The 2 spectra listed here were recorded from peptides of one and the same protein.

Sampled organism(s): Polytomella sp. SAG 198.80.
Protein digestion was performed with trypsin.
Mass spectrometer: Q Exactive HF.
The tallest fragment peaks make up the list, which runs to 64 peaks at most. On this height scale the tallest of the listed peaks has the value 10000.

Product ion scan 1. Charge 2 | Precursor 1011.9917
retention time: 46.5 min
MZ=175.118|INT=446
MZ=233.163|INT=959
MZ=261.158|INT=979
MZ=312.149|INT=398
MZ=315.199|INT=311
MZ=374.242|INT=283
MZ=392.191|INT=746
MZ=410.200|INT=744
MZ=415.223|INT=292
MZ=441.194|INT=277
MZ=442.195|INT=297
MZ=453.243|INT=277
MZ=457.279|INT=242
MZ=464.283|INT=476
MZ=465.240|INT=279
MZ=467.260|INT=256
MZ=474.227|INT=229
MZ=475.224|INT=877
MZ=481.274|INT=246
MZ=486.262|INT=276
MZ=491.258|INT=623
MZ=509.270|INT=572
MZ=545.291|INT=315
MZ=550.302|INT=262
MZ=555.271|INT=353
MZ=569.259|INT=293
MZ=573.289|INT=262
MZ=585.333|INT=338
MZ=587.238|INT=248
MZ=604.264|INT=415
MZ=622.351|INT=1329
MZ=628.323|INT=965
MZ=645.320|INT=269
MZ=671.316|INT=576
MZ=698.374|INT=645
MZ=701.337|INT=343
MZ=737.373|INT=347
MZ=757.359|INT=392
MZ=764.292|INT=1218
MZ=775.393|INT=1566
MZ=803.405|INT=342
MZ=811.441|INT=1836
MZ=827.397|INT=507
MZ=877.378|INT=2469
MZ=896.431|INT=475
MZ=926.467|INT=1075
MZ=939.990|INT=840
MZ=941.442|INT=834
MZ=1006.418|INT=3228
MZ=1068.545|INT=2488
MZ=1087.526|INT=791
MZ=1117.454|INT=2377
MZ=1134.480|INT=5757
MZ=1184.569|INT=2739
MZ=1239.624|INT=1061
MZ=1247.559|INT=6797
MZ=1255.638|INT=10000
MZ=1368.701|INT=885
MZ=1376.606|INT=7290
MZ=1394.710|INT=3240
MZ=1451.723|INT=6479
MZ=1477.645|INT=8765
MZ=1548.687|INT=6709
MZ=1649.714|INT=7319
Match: FILTATEIQELC(cam)ENADR
Probability correct: 99%
Peak assignments: y1 175.12; a2 233.16; b2 261.16; b3 374.24; b4-H2O 457.28; y4 475.22; y5-NH3 587.24; y5 604.26; y6 764.29; y7 877.38; y8 1006.42; y9-NH3 1117.45; y9 1134.48; y10 1247.56; y11 1376.61; y12 1477.65; y13 1548.69; y14 1649.71

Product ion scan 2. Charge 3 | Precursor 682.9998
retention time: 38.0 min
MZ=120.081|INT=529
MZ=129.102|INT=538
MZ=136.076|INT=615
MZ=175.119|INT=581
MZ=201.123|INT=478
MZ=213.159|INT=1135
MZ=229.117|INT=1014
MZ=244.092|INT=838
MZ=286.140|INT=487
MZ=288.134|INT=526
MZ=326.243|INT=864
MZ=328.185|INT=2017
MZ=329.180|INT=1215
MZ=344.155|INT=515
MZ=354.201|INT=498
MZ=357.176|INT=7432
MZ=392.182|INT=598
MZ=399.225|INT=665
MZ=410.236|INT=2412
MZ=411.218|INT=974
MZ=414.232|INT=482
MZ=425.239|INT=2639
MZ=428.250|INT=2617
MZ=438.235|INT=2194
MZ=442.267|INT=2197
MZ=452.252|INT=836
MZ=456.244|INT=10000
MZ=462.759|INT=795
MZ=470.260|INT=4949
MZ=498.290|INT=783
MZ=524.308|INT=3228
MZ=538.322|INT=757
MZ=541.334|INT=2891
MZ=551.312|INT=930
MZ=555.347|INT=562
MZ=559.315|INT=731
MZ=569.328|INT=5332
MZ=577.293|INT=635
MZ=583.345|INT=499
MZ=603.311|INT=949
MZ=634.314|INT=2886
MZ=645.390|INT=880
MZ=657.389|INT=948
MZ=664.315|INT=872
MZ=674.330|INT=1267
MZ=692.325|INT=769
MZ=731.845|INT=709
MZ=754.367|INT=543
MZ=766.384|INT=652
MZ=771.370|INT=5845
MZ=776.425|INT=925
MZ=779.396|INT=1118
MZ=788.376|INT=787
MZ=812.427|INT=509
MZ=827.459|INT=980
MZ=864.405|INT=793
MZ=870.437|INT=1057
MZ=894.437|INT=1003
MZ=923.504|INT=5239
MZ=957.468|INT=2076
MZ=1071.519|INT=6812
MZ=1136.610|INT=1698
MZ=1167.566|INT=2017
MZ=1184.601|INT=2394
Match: SPTWIDYINSVHGNTAGSK
Probability correct: 99%
Peak assignments: y1-H2O 129.10; immonium Y 136.08; b3 286.14; int. GNTA 344.16; int. IDY 392.18; int. INSV 414.23; y6 577.29; y7 634.31; y13++ 674.33; y14++ 731.85; y8 771.37; y15-H2O++ 779.40; y9 870.44; y10 957.47; y11 1071.52; y12-NH3 1167.57; y12 1184.60

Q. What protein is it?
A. Serine/threonine-protein phosphatase (PPAR00522_LOCUS13700, A0A7S0V3D6, Polytomella parva).

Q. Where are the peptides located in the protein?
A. SPTWIDYINSVHGNTAGSK (369-387), FILTATEIQELCENADR (571-587).

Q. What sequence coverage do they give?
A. Covered residues: 36/909 (4%).